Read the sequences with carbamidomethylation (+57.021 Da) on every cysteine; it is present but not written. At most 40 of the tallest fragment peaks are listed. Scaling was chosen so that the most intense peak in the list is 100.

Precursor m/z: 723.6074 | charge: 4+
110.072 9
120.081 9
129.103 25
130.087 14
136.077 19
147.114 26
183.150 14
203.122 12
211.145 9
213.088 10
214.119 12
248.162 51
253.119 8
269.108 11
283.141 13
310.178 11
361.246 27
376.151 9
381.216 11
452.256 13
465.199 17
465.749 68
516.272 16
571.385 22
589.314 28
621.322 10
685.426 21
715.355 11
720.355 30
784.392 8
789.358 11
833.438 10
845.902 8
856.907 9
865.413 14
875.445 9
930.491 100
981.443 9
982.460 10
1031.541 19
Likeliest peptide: (carb)-LSSKNVRVNCLDENGMTPLMHAAYK
Reliability: 99%
Competing matches: none in contention
PTMs: carbamylation on the N-terminus | Formula: C121H199N37O39S3 | Calculated monoisotopic mass: 2890.3888 Da | Precursor mass error: +4.0 ppm | Protein: Ankyrin repeat and MYND domain-containing protein 2 (ANKMY2, Q8IV38) | Protein's organism: Homo sapiens
Fragment ions: 147.114 = y1, 310.178 = y2, 381.216 = y3, 452.256 = y4, 589.314 = y5, 720.355 = y6, 833.438 = y7, 930.491 = y8, 465.749 = y8++, 1031.541 = y9, 516.272 = y9++, 789.358 = y14++, 845.902 = y15++, 865.413 = b15++, 130.087 = y1-NH3, 856.907 = b15-NH3++, 129.103 = a1, 183.150 = internal-PL-CO, 211.145 = internal-PL, 214.119 = internal-NV, 269.108 = internal-MH, 621.322 = internal-PLMHAA, 110.072 = imm H, 136.077 = imm Y

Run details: Taxon: Homo sapiens. Which fragmentation method? HCD.